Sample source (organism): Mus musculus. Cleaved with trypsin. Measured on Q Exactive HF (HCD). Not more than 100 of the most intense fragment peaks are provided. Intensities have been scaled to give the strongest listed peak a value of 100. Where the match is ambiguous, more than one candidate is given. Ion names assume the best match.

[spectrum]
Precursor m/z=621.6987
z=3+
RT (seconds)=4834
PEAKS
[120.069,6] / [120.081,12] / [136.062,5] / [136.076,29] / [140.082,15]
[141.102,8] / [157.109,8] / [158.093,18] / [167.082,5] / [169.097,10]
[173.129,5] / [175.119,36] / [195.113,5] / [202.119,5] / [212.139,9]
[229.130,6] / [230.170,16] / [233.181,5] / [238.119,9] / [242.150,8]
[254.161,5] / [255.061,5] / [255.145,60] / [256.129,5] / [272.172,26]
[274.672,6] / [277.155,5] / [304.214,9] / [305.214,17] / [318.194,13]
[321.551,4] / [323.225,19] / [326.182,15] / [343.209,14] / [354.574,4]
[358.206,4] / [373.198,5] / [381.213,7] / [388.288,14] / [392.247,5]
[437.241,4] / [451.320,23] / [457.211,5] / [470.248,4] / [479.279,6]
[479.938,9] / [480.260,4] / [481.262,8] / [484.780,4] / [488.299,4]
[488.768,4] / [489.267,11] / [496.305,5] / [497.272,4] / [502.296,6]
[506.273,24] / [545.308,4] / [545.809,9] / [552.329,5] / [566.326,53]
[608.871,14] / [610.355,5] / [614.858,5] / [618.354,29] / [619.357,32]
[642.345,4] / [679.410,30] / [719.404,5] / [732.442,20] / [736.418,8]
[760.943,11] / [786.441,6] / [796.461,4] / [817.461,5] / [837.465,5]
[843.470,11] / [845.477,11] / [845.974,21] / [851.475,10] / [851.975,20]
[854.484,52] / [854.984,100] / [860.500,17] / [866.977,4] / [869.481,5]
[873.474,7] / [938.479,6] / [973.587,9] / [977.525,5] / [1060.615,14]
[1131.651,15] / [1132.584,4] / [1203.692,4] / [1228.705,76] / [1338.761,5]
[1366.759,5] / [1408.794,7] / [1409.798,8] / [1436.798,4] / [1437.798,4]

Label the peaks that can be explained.
y_1 at 175.119, y_2 at 272.172, y_3 at 343.209, y_4 at 506.273, y_5 at 619.357, y_7 at 860.500, y_8 at 973.587, y_9 at 1060.615, y_11 at 1228.705, y_11^2 at 614.858, y_13^2 at 736.418, b_1 at 392.247, b_2 at 479.279, b_3^2 at 318.194, b_7^2 at 502.296, b_8 at 1131.651, b_8^2 at 566.326, b_10^2 at 679.410, b_11^2 at 760.943, b_12^2 at 796.461, y_1-18 at 157.109, y_1-17 at 158.093, y_2-18 at 254.161, y_2-17 at 255.145, y_3-17 at 326.182, y_7-17 at 843.470, b_3-17 at 618.354, b_4-17^2 at 358.206, b_5-17 at 786.441, b_6-17 at 873.474, b_6-17^2 at 437.241, int PA-28 at 141.102, int PA at 169.097, int PAS-18 at 238.119, int LQ at 242.150, int PAS at 256.129, int LY at 277.155, int PASLQ at 497.272, int PASLQI at 610.355, immonium Y at 136.076, whole tag at 305.214

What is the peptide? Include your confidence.
[TMTpro]-SSRPASLQILYAPR
Certainty: very high, 99%
Next best: none close

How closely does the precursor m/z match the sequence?
The computed m/z is 621.6972; the error is therefore +2.4 ppm.